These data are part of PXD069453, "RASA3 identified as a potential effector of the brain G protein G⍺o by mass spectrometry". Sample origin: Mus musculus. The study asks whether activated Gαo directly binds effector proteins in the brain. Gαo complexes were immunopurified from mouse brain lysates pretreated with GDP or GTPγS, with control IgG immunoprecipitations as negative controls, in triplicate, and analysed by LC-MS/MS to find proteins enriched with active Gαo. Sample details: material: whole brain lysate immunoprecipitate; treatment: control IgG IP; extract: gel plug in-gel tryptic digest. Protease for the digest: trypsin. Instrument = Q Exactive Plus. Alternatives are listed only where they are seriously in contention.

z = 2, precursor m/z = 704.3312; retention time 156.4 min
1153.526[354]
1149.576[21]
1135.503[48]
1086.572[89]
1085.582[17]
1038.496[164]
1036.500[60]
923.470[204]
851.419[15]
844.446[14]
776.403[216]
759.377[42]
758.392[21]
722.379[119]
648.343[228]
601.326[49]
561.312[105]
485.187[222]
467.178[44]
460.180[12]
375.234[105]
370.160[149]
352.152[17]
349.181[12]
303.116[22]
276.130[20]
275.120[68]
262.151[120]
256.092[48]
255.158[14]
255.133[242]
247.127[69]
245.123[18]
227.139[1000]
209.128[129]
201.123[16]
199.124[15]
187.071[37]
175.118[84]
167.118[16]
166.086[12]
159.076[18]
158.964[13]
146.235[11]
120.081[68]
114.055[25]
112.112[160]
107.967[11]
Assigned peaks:
mz,ion
175.12,y1
262.15,y2
375.23,y3
561.31,y4
648.34,y5
776.40,y6
923.47,y7
1038.50,y8
1153.53,y9
255.13,b2
370.16,b3
485.19,b4
245.12,y2-NH3
758.39,y6-H2O
759.38,y6-NH3
1135.50,y9-H2O
352.15,b3-H2O
467.18,b4-H2O
114.06,a1
227.14,a2
201.12,internal LS
120.08,imm(F)
Ranking: {"(+26.02)-DLDDFQSWLSR": "moderate"}
Observed mass: 1406.648 Da